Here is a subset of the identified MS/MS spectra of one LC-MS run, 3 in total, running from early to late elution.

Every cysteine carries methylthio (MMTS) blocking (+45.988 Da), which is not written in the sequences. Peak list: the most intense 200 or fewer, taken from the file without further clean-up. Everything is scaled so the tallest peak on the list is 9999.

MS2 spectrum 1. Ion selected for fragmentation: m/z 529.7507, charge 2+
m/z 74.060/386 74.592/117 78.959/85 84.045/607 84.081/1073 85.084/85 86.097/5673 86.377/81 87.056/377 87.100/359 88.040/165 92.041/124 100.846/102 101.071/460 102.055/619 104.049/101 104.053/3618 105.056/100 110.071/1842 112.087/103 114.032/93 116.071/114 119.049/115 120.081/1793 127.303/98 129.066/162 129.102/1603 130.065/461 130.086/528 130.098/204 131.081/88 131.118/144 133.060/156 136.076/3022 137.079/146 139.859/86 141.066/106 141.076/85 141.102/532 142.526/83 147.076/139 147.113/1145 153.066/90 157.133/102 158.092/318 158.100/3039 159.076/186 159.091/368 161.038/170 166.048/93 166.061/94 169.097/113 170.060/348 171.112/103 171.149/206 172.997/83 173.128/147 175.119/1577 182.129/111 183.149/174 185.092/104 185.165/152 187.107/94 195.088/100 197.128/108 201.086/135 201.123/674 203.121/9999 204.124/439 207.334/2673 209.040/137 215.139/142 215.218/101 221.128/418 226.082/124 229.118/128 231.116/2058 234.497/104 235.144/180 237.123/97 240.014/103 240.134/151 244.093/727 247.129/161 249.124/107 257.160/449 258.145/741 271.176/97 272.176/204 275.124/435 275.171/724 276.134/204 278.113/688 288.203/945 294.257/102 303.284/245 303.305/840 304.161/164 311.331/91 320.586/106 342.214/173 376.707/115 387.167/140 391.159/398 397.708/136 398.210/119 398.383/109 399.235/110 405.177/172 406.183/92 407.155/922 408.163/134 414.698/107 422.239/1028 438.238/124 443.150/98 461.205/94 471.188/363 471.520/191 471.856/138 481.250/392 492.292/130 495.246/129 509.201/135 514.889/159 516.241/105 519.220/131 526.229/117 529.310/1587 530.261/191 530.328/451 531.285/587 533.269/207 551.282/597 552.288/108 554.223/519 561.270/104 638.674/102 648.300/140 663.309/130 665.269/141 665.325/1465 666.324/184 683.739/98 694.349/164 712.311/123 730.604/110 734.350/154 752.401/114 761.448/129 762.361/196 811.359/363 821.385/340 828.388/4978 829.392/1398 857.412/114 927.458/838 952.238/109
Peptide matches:
1. MVYNEFQK 0.99
Calculated mass: 1057.4903 Da
Error: -3.2 ppm
Ion assignments:
84.05  immonium E-18
84.08  immonium K-17
85.08  immonium K-17 M+1
87.06  immonium N
101.07  immonium Q
102.06  immonium E
104.05  immonium M
105.06  immonium M M+1
120.08  immonium F
129.10  y1-18
130.09  y1-17
136.08  immonium Y
137.08  immonium Y M+1
147.11  y1
203.12  a2
204.12  a2 M+1
226.08  internal NE-18
231.12  b2
244.09  internal NE
257.16  y2-18
258.15  y2-17
275.17  y2
276.13  internal FQ
278.11  internal YN
387.17  internal EFQ-18
391.16  internal NEF
405.18  internal EFQ
406.18  internal EFQ M+1
407.16  internal YNE
414.70  y6^2
422.24  y3
519.22  internal NEFQ
533.27  y4-18
551.28  y4
552.29  y4 M+1
554.22  internal YNEF
648.30  y5-17
665.33  y5
666.32  y5 M+1
811.36  y6-17
828.39  y6
829.39  y6 M+1
927.46  y7

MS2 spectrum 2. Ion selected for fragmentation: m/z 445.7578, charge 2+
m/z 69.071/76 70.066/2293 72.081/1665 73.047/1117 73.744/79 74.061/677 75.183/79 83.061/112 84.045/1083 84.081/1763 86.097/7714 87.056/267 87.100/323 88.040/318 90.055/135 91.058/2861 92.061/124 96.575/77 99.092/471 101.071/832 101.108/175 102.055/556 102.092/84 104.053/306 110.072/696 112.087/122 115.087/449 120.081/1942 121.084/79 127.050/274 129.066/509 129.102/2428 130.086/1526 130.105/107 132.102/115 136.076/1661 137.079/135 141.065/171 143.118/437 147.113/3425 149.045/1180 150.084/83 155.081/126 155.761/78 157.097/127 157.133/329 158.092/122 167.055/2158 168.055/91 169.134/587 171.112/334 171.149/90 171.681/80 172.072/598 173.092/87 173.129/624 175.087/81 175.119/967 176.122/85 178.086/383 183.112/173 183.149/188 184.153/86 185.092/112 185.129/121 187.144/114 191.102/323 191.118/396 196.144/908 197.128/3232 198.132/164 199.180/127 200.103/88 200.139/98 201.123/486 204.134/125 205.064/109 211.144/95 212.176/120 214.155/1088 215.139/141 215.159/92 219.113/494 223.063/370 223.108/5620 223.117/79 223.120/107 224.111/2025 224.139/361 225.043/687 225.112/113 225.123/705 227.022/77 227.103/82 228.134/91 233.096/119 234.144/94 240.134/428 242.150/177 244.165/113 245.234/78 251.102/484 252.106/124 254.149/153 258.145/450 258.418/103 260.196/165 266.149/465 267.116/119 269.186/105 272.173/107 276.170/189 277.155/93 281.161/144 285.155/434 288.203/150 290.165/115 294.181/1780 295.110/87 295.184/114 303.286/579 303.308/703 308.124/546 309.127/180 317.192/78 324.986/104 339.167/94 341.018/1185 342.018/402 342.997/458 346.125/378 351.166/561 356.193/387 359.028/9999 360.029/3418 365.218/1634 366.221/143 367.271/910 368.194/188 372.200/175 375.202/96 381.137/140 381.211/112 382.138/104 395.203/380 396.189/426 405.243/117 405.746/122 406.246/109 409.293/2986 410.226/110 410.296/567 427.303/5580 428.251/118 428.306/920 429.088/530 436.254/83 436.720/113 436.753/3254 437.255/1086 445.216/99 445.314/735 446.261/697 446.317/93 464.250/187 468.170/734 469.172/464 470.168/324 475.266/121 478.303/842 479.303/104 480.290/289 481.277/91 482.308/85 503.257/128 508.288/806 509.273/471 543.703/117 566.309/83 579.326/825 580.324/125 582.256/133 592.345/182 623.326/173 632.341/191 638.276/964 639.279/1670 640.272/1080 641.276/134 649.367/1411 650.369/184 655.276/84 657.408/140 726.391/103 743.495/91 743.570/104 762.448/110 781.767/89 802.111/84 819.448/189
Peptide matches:
1. QLGNIAFK 0.99
Calculated mass: 889.5022 Da
Error: -1.2 ppm
Ion assignments:
84.05  immonium Q-17
84.08  immonium K-17
86.10  immonium L/I
87.06  immonium N
87.10  immonium L/I M+1
101.07  a1
101.11  immonium K
120.08  immonium F
121.08  immonium F M+1
129.10  y1-18
130.09  y1-17
130.11  y1-18 M+1
147.11  y1
214.16  a2
215.16  a2 M+1
224.14  b2-18
225.12  b2-17
242.15  b2
276.17  y2-18
277.16  y2-17
281.16  b3-18
285.16  internal LGN
294.18  y2
295.18  y2 M+1
356.19  internal GNIA
365.22  y3
366.22  y3 M+1
395.20  b4-18
396.19  b4-17
436.75  precursor-18^2
437.26  precursor-18^2 M+1
478.30  y4
479.30  y4 M+1
508.29  b5-18
509.27  b5-17
579.33  b6-18
592.35  y5
632.34  y6-17
649.37  y6
650.37  y6 M+1
726.39  b7-18
762.45  y7

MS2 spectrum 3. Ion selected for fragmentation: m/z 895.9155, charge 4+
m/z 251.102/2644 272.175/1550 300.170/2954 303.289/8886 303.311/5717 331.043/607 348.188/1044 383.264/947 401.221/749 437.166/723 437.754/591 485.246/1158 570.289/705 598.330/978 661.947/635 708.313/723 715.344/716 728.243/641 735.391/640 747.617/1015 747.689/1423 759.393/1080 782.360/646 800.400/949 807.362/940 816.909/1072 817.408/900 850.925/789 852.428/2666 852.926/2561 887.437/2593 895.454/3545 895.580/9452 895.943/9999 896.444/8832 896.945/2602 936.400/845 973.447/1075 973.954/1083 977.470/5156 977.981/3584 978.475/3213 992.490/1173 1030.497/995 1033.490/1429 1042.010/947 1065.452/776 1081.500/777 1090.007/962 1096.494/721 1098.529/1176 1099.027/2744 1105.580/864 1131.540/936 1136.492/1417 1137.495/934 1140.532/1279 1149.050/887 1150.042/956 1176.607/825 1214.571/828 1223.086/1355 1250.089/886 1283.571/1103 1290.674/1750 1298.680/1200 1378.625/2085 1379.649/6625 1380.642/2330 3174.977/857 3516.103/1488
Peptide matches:
1. LWTDQYEEAFTNQYSADVQNALEQHLHSNK at M+1 0.98
Calculated mass: 3578.6339 Da
Ion assignments:
251.10  internal YS
272.18  a2
300.17  b2
348.19  y3
401.22  b3
437.17  internal YSAD
485.25  y4
598.33  y5
735.39  y6
759.39  y13^2
807.36  b6
816.91  y14^2
817.41  y14^2 M+1
852.43  y15^2
852.93  y15^2 M+1
887.44  y16-17^2
936.40  b7
977.47  y17^2
992.49  y8
1065.45  b8
1090.01  y19-17^2
1098.53  y19^2
1099.03  y19^2 M+1
1105.58  y9
1136.49  b9
1137.50  b9 M+1
1140.53  y20-17^2
1149.05  y20^2
1176.61  y10
1283.57  b10
1290.67  y11
1378.63  y24-17^2

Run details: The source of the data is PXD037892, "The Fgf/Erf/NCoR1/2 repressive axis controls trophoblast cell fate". The sample derives from Mus musculus. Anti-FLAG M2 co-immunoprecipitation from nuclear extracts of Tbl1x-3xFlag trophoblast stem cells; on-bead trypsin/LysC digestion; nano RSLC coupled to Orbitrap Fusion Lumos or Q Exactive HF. Experimental condition: strain: TSGFP trophoblast stem cell line; material: trophoblast stem cells; genotype: Tbl1x-3xFlag overexpression; treatment: PD0325901; dose: 3 µM; extract: anti-FLAG co-immunoprecipitation of nuclear extract, on-bead digest; method: Q Exactive HF. Proteins were digested with trypsin. Note that fragmentation was by HCD.